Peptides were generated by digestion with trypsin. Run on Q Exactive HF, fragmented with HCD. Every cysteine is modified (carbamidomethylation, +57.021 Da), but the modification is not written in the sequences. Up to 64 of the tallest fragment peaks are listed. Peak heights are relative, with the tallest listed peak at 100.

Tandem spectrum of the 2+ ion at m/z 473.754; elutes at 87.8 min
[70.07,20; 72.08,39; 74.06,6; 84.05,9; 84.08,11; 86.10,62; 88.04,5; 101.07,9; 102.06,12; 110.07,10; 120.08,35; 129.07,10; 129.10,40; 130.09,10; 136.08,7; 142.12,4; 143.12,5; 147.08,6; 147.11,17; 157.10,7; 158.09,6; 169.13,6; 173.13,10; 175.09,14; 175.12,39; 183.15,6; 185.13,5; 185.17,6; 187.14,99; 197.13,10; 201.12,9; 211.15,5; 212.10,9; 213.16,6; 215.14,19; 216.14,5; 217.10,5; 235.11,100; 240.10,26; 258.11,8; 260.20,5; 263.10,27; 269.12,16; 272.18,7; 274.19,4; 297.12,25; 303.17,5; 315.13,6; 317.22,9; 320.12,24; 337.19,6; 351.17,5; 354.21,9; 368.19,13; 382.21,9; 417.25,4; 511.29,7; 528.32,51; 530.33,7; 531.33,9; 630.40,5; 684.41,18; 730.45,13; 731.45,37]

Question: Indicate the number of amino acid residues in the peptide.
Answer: It has 9 residues.

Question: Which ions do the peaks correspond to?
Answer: y1 147.11 | y2 260.20 | y3 317.22 | y5 528.32 | y7 684.41 | b2 263.10 | b3 320.12 | y1-H2O 129.10 | y1-NH3 130.09 | y5-NH3 511.29 | a1 88.04 | a2 235.11 | int GV 157.10 | int VP-CO 169.13 | int VP 197.13 | int PN 212.10 | int PNG 269.12 | int GVPN 368.19 | int PNGL 382.21 | imm P 70.07 | imm V 72.08 | imm K-NH3 84.08 | imm L/I 86.10 | imm F 120.08

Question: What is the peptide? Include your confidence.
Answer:
1) DFGVPNGLK, probability 99%

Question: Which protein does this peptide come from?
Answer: Hydroxyacid-oxoacid transhydrogenase, mitochondrial (hphd-1, Q9U2M4, Caenorhabditis elegans), residues 411 to 419.

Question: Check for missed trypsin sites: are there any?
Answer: There are none.

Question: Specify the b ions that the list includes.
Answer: b2 and b3.

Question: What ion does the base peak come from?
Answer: m/z 235.11 is identified as a2, representing the first 2 residues (DF), charge 1+, minus CO.